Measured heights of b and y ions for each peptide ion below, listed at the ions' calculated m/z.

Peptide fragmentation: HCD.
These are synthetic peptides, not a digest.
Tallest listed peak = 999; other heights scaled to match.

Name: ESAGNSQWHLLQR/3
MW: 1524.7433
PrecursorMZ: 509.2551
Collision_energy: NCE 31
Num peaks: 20
175.119 253 y1
217.082 183 b2
288.119 36 b3
303.178 211 y2
333.706 184 y5(2+)
416.262 401 y3
426.746 279 y6(2+)
459.183 21 b5
490.775 105 y7(2+)
529.346 617 y4
534.291 682 y8(2+)
591.312 361 y9(2+)
619.823 999 y10(2+)
655.342 430 y11(2+)
666.405 754 y5
698.858 83 y12(2+)
852.484 464 y6
980.542 91 y7
1067.574 47 y8
1181.617 16 y9

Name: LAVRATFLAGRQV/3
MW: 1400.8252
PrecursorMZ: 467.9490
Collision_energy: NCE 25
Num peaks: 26
118.086 14 y1
185.128 93 b2
246.145 6 y2
256.171 4 b5(2+)
265.656 101 y5(2+)
306.695 37 b6(2+)
322.198 92 y6(2+)
380.229 60 b7(2+)
395.732 8 y7(2+)
402.246 19 y3
436.771 113 b8(2+)
440.298 11 b4
459.267 511 y4
472.290 10 b9(2+)
511.335 13 b5
530.305 999 y5
559.825 32 y10(2+)
578.851 9 b11(2+)
609.359 344 y11(2+)
612.383 141 b6
642.880 31 b12(2+)
643.389 213 y6
644.878 337 y12(2+)
759.451 630 b7
790.457 25 y7
872.535 129 b8

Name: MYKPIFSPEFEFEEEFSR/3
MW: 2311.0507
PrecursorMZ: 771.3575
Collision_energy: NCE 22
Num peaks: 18
175.119 332 y1
262.151 411 y2
409.219 228 y3
472.211 418 y7(2+)
538.262 206 y4
547.273 227 b9(2+)
610.267 303 y9(2+)
667.305 712 y5
685.328 293 b11(2+)
723.315 602 y11(2+)
780.411 344 b6
796.347 508 y6
867.443 571 b7
943.416 999 y7
964.496 306 b8
1072.458 390 y8
1093.539 480 b9
1219.527 272 y9

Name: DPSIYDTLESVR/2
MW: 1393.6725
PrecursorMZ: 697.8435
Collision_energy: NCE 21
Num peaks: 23
175.119 42 y1
213.087 91 b2
274.187 23 y2
300.119 250 b3
361.219 93 y3
413.203 206 b4
490.262 106 y4
491.746 26 y8(2+)
576.266 154 b5
591.804 60 y10(2+)
603.346 63 y5
640.330 113 y11(2+)
691.293 61 b6
704.394 122 y6
792.341 31 b7
819.421 286 y7
905.425 31 b8
982.484 999 y8
1034.468 33 b9
1095.568 108 y9
1121.500 7 b10
1182.600 91 y10
1220.568 4 b11

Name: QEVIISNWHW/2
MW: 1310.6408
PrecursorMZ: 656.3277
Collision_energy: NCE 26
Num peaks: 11
205.097 682 y1
258.108 396 b2
342.156 260 y2
357.177 301 b3
470.261 139 b4
642.278 158 y4
729.310 999 y5
842.394 969 y6
955.478 527 y7
1054.547 481 y8
1183.589 95 y9

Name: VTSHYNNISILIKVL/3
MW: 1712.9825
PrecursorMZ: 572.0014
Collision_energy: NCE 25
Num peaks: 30
132.102 64 y1
201.123 106 b2
231.170 54 y2
293.220 54 y5(2+)
349.762 62 y6(2+)
359.265 243 y3
393.278 20 y7(2+)
408.685 338 b7(2+)
425.214 10 b4
465.227 160 b8(2+)
472.349 349 y4
508.743 165 b9(2+)
565.285 42 b10(2+)
585.433 508 y5
588.278 22 b5
621.828 41 b11(2+)
678.370 8 b12(2+)
698.517 305 y6
702.321 54 b6
742.417 16 b13(2+)
757.440 20 y13(2+)
785.549 835 y7
791.951 83 b14(2+)
816.363 999 b7
898.634 6 y8
929.448 165 b8
1016.480 132 b9
1129.564 60 b10
1242.648 27 b11
1355.732 15 b12